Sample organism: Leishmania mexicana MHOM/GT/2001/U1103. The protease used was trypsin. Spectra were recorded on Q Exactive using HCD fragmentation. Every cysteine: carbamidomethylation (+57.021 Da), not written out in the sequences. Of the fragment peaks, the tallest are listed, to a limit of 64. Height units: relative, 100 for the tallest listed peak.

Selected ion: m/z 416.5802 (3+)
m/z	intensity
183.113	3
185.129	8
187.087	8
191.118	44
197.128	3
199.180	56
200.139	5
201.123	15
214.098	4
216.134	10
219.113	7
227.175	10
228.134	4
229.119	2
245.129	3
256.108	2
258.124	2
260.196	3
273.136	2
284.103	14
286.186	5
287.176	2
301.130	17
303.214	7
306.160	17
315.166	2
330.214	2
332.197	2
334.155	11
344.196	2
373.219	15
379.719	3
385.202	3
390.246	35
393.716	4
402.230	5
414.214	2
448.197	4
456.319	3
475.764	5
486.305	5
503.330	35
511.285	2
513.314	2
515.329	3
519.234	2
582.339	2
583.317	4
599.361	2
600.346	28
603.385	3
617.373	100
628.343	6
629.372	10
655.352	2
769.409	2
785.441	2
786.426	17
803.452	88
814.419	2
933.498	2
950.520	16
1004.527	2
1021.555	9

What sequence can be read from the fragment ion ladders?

For precursor m/z 416.5802 and charge 3+: neutral mass 1246.719 Da.

y ions in order from the C-terminus, measured from water plus a proton (19.018):
y2 303.214: +284.196 = a gap consistent with K + R
y3 390.246: +87.032 = S
y4 503.330: +113.084 = L/I
y5 617.373: +114.043 = N
y6 803.452: +186.079 = W
y7 950.520: +147.068 = F
y8 1021.555: +71.035 = A
Difference between MH+ and the last y ion: 226.17 = maybe L/I + L/I

Putting the steps together: (226.17 Da)AFWNLS(284.196 Da). This is not a full sequence. L is written for L/I.

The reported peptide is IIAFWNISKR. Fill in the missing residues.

The gap of 226.17 is II, calculated 226.168.
The gap of 284.196 is KR, calculated 284.196.
Peptide mass: 1246.719 Da (calculated).

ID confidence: 99%
Annotation:
- int IS-H2O, 183.113
- int IA, 185.129
- int AF-CO, 191.118
- a2, 199.180
- int NI-CO, 200.139
- int IS, 201.123
- int SK, 216.134
- int AF, 219.113
- b2, 227.175
- int NI, 228.134
- int WN-CO, 273.136
- y2-NH3, 286.186
- int WN, 301.130
- y2, 303.214
- int FW-CO, 306.160
- int NIS, 315.166
- int IAF, 332.197
- int FW, 334.155
- y3-NH3, 373.219
- y3, 390.246
- y6-NH3++, 393.716
- y6++, 402.230
- int WNI, 414.214
- int FWN, 448.197
- y7++, 475.764
- y4-NH3, 486.305
- y4, 503.330
- y8++, 511.285
- int AFWN, 519.234
- y5-H2O, 599.361
- y5-NH3, 600.346
- y5, 617.373
- y6-H2O, 785.441
- y6-NH3, 786.426
- y6, 803.452
- y7-NH3, 933.498
- y7, 950.520
- y8-NH3, 1004.527
- y8, 1021.555